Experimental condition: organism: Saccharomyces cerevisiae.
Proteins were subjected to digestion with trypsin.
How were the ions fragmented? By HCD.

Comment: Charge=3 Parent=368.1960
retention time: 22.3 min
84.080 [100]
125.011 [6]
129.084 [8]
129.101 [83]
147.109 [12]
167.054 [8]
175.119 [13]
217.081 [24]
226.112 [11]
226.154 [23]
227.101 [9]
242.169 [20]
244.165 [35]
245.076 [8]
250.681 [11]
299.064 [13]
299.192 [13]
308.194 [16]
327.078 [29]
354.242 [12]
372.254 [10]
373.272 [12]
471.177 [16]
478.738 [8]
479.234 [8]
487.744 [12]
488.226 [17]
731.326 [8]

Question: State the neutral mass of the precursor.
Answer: Neutral mass = 3 × (m/z − 1.00728) = 1101.566 Da.

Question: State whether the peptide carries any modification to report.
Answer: No modification to report.

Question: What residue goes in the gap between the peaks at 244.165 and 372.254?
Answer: The interval measures 128.089 and matches lysine (K), residue mass 128.095.

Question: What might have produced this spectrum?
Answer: KDEDDKKPK
Certainty: very strong, 99%
Lower-ranked matches: none

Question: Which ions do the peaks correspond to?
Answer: 84.080 is Imm-K-NH3, 129.101 is y1-H2O, 244.165 is y2, 226.154 is y2-H2O, 242.169 is y4-NH3++, 308.194 is y5++, 471.177 is b4-NH3, 299.192 is y5-H2O++, 487.744 is y8++, 250.681 is y4++, 372.254 is y3, 227.101 is b2-NH3, 731.326 is b6, 478.738 is b8++, 479.234 is y8-NH3++

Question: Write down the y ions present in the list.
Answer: y2, y3, y4, y5 and y8.

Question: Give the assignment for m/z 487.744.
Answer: Ion: y8++. m/z: 487.744. Corresponds to the last 8 residues (DEDDKKPK), charge 2+.

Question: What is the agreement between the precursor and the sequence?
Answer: From the calculated m/z, 368.1961, an error of -0.4 ppm follows.